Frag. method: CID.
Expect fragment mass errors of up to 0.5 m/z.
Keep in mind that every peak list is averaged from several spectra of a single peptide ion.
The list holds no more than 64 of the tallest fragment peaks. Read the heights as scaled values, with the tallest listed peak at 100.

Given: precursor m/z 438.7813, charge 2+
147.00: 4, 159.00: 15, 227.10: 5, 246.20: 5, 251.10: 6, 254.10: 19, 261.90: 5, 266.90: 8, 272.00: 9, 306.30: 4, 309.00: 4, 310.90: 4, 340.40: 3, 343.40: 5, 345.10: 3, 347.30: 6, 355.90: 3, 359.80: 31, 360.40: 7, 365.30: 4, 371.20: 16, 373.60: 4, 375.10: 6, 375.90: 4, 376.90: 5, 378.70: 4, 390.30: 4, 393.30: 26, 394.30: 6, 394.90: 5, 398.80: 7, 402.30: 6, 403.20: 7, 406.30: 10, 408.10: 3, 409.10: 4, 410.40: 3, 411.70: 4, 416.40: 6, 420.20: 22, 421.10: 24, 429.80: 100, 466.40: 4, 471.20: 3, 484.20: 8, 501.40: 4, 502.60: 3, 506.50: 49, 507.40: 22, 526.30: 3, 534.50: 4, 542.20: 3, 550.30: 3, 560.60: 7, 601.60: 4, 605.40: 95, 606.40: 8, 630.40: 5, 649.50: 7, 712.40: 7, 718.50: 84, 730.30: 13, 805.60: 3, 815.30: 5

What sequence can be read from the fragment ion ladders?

The 2+ precursor at m/z 438.7813 corresponds to a neutral mass of 875.548 Da.

y series, C-terminal residue first, counted from water plus a proton (19.018):
y1 147.00: +127.98 = K/Q
y2 246.20: +99.20 = V
y3 393.30: +147.10 = F
y4 506.50: +113.20 = L/I
y5 605.40: +98.90 = V
y6 718.50: +113.10 = L/I
y7 805.60: +87.10 = S
MH+ - last y ion: 70.96 = A

b series, read from the N-terminus, starting from a proton (1.007):
b2 159.00: +157.99 = a mass that would fit A + S, or G + T
b3 272.00: +113.00 = L/I
b4 371.20: +99.20 = V
b5 484.20: +113.00 = L/I
b7 730.30: +246.10 = a mass that would fit D + M, or F + V, or M(+15.99) + V
From the end of the b ladder to the whole peptide (MH+, less water): 128.24 = K/Q

The peptide assignment is ASIVIFVK, for which the calculated mass is 875.548 Da. Note that the steps do not separate L from I or K from Q.

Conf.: 99%
Fragment annotation: 429.80 (prec-H2O++), 605.40 (y(5)), 718.50 (y(6)), 506.50 (y(4)), 359.80 (y(6)++), 393.30 (y(3)), 507.40 (y(4) iso1), 254.10 (b(3)-H2O), 371.20 (b(4)), 159.00 (b(2)), 730.30 (b(7)), 272.00 (b(3)), 484.20 (b(5)), 606.40 (y(5) iso1), 712.40 (b(7)-H2O), 394.30 (y(3) iso1), 246.20 (y(2)), 147.00 (y(1)), 805.60 (y(7))